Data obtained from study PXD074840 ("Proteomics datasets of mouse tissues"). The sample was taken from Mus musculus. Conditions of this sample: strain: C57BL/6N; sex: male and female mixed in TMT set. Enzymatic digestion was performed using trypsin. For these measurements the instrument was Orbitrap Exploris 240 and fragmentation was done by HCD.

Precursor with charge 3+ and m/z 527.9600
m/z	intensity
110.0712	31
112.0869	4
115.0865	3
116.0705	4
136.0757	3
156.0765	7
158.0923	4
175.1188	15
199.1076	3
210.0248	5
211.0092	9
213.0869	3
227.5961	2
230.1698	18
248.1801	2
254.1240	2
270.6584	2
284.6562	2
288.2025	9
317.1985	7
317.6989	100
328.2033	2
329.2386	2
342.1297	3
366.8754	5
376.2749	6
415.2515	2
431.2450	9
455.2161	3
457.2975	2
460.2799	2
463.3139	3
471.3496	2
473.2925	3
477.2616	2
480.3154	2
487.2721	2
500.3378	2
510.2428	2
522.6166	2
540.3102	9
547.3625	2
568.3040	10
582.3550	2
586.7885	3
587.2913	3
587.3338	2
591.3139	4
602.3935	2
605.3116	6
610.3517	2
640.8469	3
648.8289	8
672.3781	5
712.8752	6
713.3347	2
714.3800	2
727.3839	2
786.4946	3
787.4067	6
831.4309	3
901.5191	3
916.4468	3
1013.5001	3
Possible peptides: {"(+229.16)-IHRDGGESQVVR": "90%"}
Modifications: a TMT 6/10/11-plex tag on the N-terminus
Precursor mass error: -0.3 ppm
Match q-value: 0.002
Species: Mus musculus
Measured neutral mass: 1580.858 Da
Order taken from the database: I1-H2, R3-D4, G5-Q9
Ion assignments: immonium H at 110.0712 | intact tag at 230.1698 | y1 at 175.1188 | b9^2+ at 605.3116 | y1-NH3 at 158.0923 | immonium R-NH3 at 112.0869 | y8 at 831.4309 | b2 at 480.3154